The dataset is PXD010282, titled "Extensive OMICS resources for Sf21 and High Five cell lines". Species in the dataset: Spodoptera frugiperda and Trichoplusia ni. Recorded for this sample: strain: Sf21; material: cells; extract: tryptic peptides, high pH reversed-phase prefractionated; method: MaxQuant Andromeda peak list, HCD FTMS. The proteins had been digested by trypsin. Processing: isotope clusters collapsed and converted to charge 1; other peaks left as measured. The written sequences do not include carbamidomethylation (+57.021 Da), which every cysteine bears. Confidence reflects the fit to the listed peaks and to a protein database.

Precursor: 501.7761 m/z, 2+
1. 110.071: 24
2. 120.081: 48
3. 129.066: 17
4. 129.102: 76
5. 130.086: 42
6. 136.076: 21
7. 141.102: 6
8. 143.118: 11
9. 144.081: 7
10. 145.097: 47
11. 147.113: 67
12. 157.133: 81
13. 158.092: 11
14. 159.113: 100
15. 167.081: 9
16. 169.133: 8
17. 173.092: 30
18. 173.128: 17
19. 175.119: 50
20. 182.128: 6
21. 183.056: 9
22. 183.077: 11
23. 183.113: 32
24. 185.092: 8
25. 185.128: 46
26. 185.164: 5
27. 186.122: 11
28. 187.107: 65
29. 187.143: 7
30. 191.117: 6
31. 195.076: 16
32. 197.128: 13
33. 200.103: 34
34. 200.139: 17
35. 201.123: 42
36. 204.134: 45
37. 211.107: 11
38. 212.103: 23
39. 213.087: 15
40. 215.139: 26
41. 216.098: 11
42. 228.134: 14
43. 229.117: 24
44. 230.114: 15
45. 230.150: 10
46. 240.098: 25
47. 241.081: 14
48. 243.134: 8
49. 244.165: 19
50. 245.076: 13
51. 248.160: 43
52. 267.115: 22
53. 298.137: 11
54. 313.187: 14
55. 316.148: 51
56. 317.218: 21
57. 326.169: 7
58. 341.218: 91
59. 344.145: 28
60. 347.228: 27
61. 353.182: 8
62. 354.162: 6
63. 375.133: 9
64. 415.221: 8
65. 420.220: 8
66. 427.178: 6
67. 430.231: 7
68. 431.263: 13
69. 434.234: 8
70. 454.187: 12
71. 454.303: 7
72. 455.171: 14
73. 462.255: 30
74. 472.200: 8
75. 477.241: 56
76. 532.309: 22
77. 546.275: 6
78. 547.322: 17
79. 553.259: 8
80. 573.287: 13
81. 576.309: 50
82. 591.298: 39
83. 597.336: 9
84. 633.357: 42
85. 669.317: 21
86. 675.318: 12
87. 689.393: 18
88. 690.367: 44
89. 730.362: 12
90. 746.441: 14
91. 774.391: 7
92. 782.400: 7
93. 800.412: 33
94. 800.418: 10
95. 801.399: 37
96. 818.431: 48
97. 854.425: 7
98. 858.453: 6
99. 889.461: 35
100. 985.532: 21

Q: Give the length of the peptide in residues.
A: It has 9 residues.

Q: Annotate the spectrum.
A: 147.113 [y1]; 248.160 [y2]; 347.228 [y3]; 462.255 [y4]; 591.298 [y5]; 690.367 [y6]; 818.431 [y7]; 889.461 [y8]; 185.128 [b2]; 313.187 [b3]; 129.102 [y1-18]; 130.086 [y1-17]; 230.150 [y2-18]; 573.287 [y5-18]; 800.418 [y7-18]; 801.399 [y7-17]; 157.133 [a2]; 298.137 [int(DVT-18)]; 316.148 [int(DVT)]; 344.145 [int(VED)]; 472.200 [int(QVED)]

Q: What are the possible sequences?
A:
* IAQVEDVTK | very strong

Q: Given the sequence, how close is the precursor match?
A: A theoretical m/z of 501.7769 puts the error at -1.7 ppm.

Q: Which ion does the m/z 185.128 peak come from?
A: At m/z 185.128: b2, corresponding to the first 2 residues (IA), charge 1+.

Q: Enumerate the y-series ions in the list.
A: y1, y2, y3, y4, y5, y6, y7 and y8.